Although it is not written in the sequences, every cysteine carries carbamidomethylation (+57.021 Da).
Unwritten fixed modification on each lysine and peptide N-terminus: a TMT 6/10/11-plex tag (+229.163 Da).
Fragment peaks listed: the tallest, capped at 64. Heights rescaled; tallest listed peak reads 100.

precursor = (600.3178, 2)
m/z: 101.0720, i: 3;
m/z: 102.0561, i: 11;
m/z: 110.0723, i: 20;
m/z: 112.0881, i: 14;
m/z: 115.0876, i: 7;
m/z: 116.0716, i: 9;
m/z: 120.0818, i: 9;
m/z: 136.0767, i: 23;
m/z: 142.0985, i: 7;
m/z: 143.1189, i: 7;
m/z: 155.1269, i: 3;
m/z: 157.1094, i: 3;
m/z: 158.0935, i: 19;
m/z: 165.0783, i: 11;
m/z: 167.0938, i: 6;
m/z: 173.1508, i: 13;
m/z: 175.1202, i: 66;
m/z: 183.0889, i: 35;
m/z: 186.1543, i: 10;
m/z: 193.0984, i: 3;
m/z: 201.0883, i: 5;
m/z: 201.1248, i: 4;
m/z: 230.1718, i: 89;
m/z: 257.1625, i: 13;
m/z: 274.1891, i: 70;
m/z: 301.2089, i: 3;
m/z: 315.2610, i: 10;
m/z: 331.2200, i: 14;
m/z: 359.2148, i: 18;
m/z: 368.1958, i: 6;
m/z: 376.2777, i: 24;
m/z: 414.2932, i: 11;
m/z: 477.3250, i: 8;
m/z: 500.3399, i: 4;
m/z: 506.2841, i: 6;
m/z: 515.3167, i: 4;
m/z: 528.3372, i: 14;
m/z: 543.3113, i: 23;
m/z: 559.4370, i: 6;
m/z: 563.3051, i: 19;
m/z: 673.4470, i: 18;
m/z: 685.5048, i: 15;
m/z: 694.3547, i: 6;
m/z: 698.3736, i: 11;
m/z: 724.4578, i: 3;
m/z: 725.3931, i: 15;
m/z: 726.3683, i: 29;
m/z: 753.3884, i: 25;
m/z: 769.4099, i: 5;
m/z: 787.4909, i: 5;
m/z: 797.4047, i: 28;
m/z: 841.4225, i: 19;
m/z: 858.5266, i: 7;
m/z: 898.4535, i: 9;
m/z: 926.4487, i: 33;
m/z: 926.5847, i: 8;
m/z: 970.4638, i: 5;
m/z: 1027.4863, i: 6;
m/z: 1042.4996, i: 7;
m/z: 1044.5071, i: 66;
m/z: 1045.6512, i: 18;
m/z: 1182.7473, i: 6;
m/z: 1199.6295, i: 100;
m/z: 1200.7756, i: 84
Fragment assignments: 175.1202 -> y1, 274.1891 -> y2, 694.3547 -> y6, 841.4225 -> y7, 359.2148 -> b1, 506.2841 -> b2, 563.3051 -> b3, 726.3683 -> b4, 797.4047 -> b5, 926.4487 -> b6, 157.1094 -> y1-H2O, 158.0935 -> y1-NH3, 257.1625 -> y2-NH3, 331.2200 -> a1, 698.3736 -> a4, 769.4099 -> a5, 898.4535 -> a6, 1199.6295 -> p, 102.0561 -> immonium E, 112.0881 -> immonium R-NH3, 120.0818 -> immonium F, 136.0767 -> immonium Y, 230.1718 -> tag ion
Sequence: EFGYAEVR - confident
Formula: C52[13C]4H83N12[15N]O16
Explained intensity: 53%
Bonds covered: 7 of 7
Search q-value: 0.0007
From protein: GMP synthase [glutamine-hydrolyzing] (guaA, Q0KA43)
Species: Cupriavidus necator
Precursor neutral mass: 1198.621 Da

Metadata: The sample material stems from Cupriavidus necator H16. Conditions of this sample: strain: H16; material: cells. Digestion: trypsin. MS instrument: Q Exactive. The peak lists were processed by MaxQuant, which moves fragments of known charge to their 1+ m/z.